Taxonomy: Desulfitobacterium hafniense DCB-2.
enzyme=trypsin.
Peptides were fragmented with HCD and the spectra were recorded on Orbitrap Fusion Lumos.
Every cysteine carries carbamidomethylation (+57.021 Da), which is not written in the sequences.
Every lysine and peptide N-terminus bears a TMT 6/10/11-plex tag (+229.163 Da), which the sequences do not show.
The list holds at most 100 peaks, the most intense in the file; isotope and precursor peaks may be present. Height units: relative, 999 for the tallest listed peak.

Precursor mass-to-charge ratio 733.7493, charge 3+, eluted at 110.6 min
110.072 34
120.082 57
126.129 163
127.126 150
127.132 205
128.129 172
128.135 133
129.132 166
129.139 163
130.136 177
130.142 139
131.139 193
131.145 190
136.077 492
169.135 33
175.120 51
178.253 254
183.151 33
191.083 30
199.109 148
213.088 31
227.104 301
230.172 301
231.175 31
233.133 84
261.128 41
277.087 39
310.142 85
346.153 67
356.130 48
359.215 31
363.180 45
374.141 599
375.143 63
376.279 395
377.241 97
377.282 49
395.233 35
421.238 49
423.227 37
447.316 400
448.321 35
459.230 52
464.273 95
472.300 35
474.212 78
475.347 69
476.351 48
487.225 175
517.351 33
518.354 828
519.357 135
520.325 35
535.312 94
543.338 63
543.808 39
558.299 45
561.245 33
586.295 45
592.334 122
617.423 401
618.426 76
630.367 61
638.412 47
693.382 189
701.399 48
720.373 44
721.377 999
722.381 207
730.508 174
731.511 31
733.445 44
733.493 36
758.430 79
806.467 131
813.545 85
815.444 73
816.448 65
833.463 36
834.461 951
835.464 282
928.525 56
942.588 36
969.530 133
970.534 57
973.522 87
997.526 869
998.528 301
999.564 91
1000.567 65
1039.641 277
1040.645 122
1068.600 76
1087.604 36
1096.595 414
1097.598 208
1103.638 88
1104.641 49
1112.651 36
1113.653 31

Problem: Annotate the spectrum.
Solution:
- y1 +K, 376.279
- y2 +A, 447.316
- y3 +A, 518.354
- y4 +V, 617.423
- y5 +L, 730.508
- y8 +PEM(ox), 1103.638
- b1 +F, 377.241
- b2 +S, 464.273
- b3 +A, 535.312
- b4 +G, 592.334
- b5 +E, 721.377
- b6 +I, 834.461
- b7 +Y, 997.526
- b8 +V, 1096.595
- y6-64, 813.545
- y7-64, 942.588
- y8-64, 1039.641
- y8-17^2+, 543.808
- a5, 693.382
- a6, 806.467
- a7, 969.530
- a8, 1068.600
- internal PE-28, 199.109
- internal PE, 227.104
- internal M(ox)L-28, 233.133
- internal M(ox)L, 261.128
- internal EM(ox), 277.087
- internal PEM(ox)-18, 356.130
- internal PEM(ox), 374.141
- internal PEM(ox)L, 487.225
- internal PEM(ox)LV, 586.295
- immonium F, 120.082
- immonium Y, 136.077
- whole tag, 230.172
- reporter ion, 126.129
- reporter ion, 127.126
- reporter ion, 127.132
- reporter ion, 128.129
- reporter ion, 128.135
- reporter ion, 129.132
- reporter ion, 129.139
- reporter ion, 130.136
- reporter ion, 130.142
- reporter ion, 131.139
- reporter ion, 131.145
- whole tag isotope, 231.175
- internal PEM(ox) isotope, 375.143
- y1 isotope, 377.282
- y2 isotope, 448.321
- y3 isotope, 519.357
- y4 isotope, 618.426
- b5 isotope, 722.381
- y5 isotope, 731.511
- b6 isotope, 835.464
- a7 isotope, 970.534
- b7 isotope, 998.528
- y8-64 isotope, 1040.645
- b8 isotope, 1097.598
- y8 isotope, 1104.641

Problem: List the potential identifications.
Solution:
#1 FSAGEIYVPEM(ox)LVAAK (99%)
Further peaks fit a co-eluting peptide: EIASQTNLLALNAAIEAAR [z=3] - y1 175.120, b2 472.300, b3 543.338, b4 630.367, y7 701.399, b5 758.430, y8 815.444, y9 928.525, b7 973.522, y10 999.564, y11 1112.651